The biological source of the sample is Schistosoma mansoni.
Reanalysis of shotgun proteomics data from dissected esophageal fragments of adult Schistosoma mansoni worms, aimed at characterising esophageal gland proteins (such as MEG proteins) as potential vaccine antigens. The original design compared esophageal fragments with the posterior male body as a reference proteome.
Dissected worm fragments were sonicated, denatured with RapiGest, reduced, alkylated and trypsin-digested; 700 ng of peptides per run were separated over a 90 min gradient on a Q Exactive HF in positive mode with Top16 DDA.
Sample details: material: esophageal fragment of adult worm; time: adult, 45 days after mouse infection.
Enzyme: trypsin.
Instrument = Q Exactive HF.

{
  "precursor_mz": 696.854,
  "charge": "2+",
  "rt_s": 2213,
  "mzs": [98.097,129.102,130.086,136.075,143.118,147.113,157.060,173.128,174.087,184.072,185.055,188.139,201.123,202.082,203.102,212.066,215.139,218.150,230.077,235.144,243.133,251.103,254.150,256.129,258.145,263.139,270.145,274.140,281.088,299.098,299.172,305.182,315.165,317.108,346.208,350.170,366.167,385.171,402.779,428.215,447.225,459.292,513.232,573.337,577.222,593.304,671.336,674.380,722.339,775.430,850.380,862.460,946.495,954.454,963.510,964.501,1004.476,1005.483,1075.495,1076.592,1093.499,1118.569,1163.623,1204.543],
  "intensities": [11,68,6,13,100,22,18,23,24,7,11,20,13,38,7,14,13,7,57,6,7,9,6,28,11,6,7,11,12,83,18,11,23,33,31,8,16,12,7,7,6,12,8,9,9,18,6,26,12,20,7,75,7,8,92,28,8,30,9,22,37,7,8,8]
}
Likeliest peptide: DNSLTSTTNLAQK (confidence 99%)
Chemical formula: C56H97N17O24
Monoisotopic mass: 1391.6892 Da
Matched intensity: 57%
Bond coverage: 10 of 12
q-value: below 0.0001
Taxon: Schistosoma mansoni
Order not shown by the fragments: D1-N2, A11-Q12
Peak identities: y1-H2O at 129.10; y1-NH3 at 130.09; y1 at 147.11; internal SL-CO at 173.13; internal SL at 201.12; a2 at 202.08; internal TT at 203.10; b2-H2O at 212.07; internal LT at 215.14; b2 at 230.08; y2-NH3 at 258.15; b3-H2O at 299.10; internal NLA at 299.17; internal NSL at 315.17; b3 at 317.11; y3 at 346.21; y4 at 459.29; b5-H2O at 513.23; y5 at 573.34; y6 at 674.38; y7 at 775.43; y8 at 862.46; y9 at 963.51; y10 at 1076.59; y11 at 1163.62